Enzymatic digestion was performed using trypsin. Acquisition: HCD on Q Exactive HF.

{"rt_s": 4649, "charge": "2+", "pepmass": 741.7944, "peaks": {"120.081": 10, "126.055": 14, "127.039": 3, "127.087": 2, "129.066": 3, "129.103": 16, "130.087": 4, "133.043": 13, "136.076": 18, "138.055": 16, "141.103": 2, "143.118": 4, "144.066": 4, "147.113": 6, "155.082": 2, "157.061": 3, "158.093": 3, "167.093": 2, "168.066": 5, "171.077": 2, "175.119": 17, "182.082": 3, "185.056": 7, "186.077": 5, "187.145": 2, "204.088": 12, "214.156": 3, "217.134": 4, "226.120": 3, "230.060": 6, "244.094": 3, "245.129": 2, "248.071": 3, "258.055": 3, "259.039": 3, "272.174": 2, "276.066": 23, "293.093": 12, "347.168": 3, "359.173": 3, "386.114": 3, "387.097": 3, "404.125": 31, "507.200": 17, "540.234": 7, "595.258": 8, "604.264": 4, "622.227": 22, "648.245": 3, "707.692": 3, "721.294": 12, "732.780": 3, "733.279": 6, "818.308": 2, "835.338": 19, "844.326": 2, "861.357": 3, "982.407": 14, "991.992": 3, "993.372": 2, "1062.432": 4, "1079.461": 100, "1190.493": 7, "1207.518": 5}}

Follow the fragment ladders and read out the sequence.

The precursor appears at m/z 741.7944 with charge 2+; its neutral mass is 1481.574 Da.

y ladder, starting at 19.018 for water plus a proton, read from the C-terminus:
y1 175.119: +156.101 = R
y3 347.168: +172.049 = a gap that may be D + G (this step gives no order)
y4 507.200: +160.032 = C(+57.02)
y5 622.227: +115.027 = D
y6 721.294: +99.067 = V
y7 835.338: +114.044 = N
y8 982.407: +147.069 = F
y9 1079.461: +97.054 = P
y10 1207.518: +128.057 = Q
MH+ - last y ion: 275.06 = a gap that may be C(+57.02) + D (this step gives no order)

For the b series, read from the N-terminus and start from a proton (1.007):
b2 276.066: +275.059 = a gap that may be C(+57.02) + D (this step gives no order)
b3 404.125: +128.059 = Q
b5 648.245: +244.120 = a gap that may be F + P, or L/I + M (this step gives no order)
b7 861.357: +213.112 = a gap that may be G + R, or N + V (this step gives no order)

Reading, N- to C-terminus: <275.059>QPFNVDC(cam)<172.049>R (unresolved stretches are given as masses).

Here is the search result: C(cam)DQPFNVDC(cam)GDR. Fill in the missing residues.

275.059: C(cam)D, 275.058 by calculation
172.049: GD, 172.048 by calculation
The peptide's calculated mass is 1481.566 Da.

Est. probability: 0.99
Identified fragments:
1079.461,y9
404.125,b3
276.066,b2
622.227,y5
835.338,y7
175.119,y1
507.200,y4
982.407,y8
133.043,a1
721.294,y6
120.081,immonium F
595.258,y10-H2O²⁺
1190.493,y10-NH3
540.234,y9²⁺
733.279,precursor-NH3²⁺
1207.518,y10
217.134,int. PF-CO
1062.432,y9-NH3
604.264,y10²⁺
732.780,precursor-H2O²⁺
248.071,a2
386.114,b3-H2O
244.094,int. DQ
347.168,y3
359.173,int. PFN
387.097,b3-NH3
158.093,y1-NH3
258.055,b2-H2O
861.357,b7
226.120,int. QP
648.245,b5
818.308,y7-NH3
245.129,int. PF
844.326,b7-NH3